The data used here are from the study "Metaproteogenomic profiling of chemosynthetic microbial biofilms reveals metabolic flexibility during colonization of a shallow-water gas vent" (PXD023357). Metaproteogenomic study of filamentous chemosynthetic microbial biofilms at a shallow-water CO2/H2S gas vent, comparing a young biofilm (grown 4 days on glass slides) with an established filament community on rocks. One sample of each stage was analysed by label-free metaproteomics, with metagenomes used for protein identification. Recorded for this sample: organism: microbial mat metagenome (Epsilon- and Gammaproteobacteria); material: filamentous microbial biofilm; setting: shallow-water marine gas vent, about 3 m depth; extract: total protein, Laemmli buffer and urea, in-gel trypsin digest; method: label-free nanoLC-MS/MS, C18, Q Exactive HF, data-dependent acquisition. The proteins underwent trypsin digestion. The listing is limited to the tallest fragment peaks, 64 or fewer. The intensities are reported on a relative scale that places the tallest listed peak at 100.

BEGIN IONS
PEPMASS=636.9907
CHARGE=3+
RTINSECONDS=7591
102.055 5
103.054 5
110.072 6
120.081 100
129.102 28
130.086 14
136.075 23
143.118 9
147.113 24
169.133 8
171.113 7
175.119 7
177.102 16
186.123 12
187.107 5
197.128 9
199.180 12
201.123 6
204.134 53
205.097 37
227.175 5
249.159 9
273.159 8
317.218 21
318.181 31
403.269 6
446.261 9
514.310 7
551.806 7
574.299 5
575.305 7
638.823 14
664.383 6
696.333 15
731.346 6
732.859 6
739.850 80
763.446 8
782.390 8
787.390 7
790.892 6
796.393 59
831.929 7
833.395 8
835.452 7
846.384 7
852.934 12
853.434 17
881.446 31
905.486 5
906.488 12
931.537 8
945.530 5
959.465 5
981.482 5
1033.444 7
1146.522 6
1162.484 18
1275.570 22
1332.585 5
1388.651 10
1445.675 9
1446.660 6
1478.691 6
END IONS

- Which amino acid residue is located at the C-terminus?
  K (lysine).

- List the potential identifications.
  FGLLSDESDRTLEEIGK
Estimated confidence: confident, 99%
Other possibilities: nothing close

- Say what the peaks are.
  102.055 -> E immonium | 120.081 -> F immonium | 129.102 -> y(1)-H2O | 130.086 -> y(1)-NH3 | 143.118 -> int GL-CO | 147.113 -> y(1) | 171.113 -> int GL | 177.102 -> a(2) | 186.123 -> y(2)-H2O | 187.107 -> y(2)-NH3 | 199.180 -> int LL-CO | 201.123 -> int LS | 204.134 -> y(2) | 205.097 -> b(2) | 227.175 -> int LL | 317.218 -> y(3) | 318.181 -> b(3) | 446.261 -> y(4) | 574.299 -> y(10)++ | 575.305 -> y(5) | 638.823 -> y(11)++ | 696.333 -> y(12)++ | 739.850 -> y(13)++ | 787.390 -> y(14)-H2O++ | 796.393 -> y(14)++ | 852.934 -> y(15)++ | 853.434 -> y(15)++ 13C | 881.446 -> y(16)++ | 945.530 -> y(8) | 1446.660 -> b(13)-NH3 | 1478.691 -> y(13)